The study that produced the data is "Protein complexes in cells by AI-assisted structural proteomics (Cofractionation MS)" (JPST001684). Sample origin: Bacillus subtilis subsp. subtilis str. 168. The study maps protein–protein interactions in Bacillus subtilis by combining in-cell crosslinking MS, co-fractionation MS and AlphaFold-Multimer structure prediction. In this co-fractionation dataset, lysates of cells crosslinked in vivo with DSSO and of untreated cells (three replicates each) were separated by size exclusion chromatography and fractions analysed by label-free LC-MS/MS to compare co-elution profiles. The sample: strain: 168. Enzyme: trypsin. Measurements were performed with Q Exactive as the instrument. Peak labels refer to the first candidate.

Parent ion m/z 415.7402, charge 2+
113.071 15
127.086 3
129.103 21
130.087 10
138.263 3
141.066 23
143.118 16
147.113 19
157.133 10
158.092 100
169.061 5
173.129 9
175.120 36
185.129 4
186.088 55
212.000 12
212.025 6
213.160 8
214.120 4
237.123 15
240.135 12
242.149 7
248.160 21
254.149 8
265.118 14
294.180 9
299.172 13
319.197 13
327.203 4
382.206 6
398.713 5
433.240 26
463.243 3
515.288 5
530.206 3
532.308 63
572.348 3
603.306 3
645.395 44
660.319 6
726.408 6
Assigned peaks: 129.103 y1-18, 130.087 y1-17, 147.113 y1, 157.133 internal-AI-28, 158.092 a2, 169.061 b2-17, 185.129 internal-AI, 186.088 b2, 213.160 internal-IV, 214.120 internal-VN, 248.160 y2, 299.172 b3, 319.197 y3, 327.203 internal-IVN, 433.240 y4, 515.288 y5-17, 532.308 y5, 645.395 y6
Match: NAIVNATK - almost certain, 99%
Molecular formula: C35H63N11O12
Calculated monoisotopic mass: 829.4658 Da
Error: +0.1 ppm
Intensity explained: 65%
Source protein: DNA mismatch repair protein MutS (mutS, P49849)
Position in protein: 667-674
Precursor neutral mass: 829.466 Da
Order not shown by the fragments: N1-A2